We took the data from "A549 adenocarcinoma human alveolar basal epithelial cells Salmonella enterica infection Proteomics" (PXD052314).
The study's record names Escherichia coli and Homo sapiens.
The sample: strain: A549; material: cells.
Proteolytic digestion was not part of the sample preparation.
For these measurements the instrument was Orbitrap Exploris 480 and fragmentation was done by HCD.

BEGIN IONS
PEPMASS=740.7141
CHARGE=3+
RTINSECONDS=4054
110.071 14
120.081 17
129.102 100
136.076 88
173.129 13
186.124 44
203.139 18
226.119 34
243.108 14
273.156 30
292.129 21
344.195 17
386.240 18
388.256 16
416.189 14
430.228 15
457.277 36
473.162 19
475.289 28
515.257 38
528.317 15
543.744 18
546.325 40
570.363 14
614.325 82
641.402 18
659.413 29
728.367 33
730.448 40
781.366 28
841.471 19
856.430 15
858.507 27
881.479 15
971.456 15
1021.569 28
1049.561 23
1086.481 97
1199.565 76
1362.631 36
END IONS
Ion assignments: 203.139 = y2 +IA, 388.256 = y4 +GK, 475.289 = y5 +S, 546.325 = y6 +A, 659.413 = y7 +L, 730.448 = y8 +A, 858.507 = y9 +Q, 1021.569 = y10 +Y, 416.189 = b4, 515.257 = b5 +V, 614.325 = b6 +V, 728.367 = b7 +N, 856.430 = b8 +Q, 971.456 = b9 +D, 1086.481 = b10 +D, 543.744 = b10²⁺, 1199.565 = b11 +L, 1362.631 = b12 +Y, 781.366 = b14²⁺ +QA, 457.277 = y5-H2O, 528.317 = y6-H2O, 641.402 = y7-H2O, 841.471 = y9-NH3, 186.124 = internal-GK, 243.108 = internal-NQ, 273.156 = internal-SGK, 292.129 = internal-YQ, 344.195 = internal-ASGK, 386.240 = internal-SGKI, 473.162 = internal-NQDD, 136.076 = Y immonium
Suggested sequence: SRGDVVNQDDLYQALASGKIA
Conf.: 0.99
Formula: C94H154N28O34 | Error: +1.0 ppm | Intensity explained: 81% | Bonds covered: 15 of 20 | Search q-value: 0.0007 | Protein match: Glyoxylate reductase/hydroxypyruvate reductase (GRHPR, Q9UBQ7) | Residues: 244-264 | Protein's organism: Homo sapiens | Neutral mass: 2219.120 Da | Order taken from the database: S1-D4, G18-K19, I20-A21